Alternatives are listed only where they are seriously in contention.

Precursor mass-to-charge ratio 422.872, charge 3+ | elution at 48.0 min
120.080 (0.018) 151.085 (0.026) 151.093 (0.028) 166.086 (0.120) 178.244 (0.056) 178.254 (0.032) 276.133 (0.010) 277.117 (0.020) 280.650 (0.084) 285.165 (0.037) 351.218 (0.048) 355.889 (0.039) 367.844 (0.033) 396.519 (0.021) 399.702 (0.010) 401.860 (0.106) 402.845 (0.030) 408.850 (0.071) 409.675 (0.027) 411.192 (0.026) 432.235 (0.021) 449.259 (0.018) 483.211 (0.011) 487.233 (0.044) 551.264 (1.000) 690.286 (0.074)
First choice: RQFQEHFQF (high)
Modified residues: none; Elemental formula: C59H79N17O15; Calculated monoisotopic mass: 1265.5942 Da; Bonds covered: 5 of 8; Protein: Zinc finger CCCH domain-containing protein 7B (ZC3H7B, Q9UGR2); Residues: 606-614
Peaks accounted for:
* 120.080 = Imm-F
* 166.086 = y1
* 276.133 = y2-H2O
* 277.117 = y2-NH3
* 280.650 = b4(2+)
* 285.165 = b2
* 409.675 = y6-NH3(2+)
* 432.235 = b3
* 483.211 = y7-NH3(2+)
* 487.233 = b7(2+)
* 551.264 = b8(2+)
* 690.286 = y5-NH3

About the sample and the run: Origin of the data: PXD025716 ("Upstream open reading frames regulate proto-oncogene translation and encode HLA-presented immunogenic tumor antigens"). The biological material was derived from Homo sapiens. No digest: the peptides were measured without adding a protease. How were the ions fragmented? By CID.